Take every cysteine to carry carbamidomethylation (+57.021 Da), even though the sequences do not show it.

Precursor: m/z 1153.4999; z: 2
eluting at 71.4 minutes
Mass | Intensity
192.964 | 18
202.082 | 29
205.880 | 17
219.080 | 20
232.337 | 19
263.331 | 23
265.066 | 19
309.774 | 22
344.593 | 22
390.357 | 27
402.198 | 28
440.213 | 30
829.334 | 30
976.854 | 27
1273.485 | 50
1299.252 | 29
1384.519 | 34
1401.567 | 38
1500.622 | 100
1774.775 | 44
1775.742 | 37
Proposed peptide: MSSNLSSVVQDSNQSMDDYAK
Chance of being right: 90%
Modified residues: none | Elemental formula: C92H148N26O39S2 | Calculated monoisotopic mass: 2304.9838 Da | Cleavages seen: 5 of 20 | Precursor neutral mass: 2304.985 Da | Order not fixed by the main ion series: M1-S2, S3-V8, D11-Q14, S15-K21
Identified fragments:
y13 1500.622
y11 1273.485
y12 1401.567
y12-17 1384.519
y7 829.334
int. SN 202.082
int. SSNL 402.198
b2 219.080

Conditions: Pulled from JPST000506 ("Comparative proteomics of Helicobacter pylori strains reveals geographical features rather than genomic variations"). Conditions of this sample: organism: Helicobacter pylori. Digest: trypsin.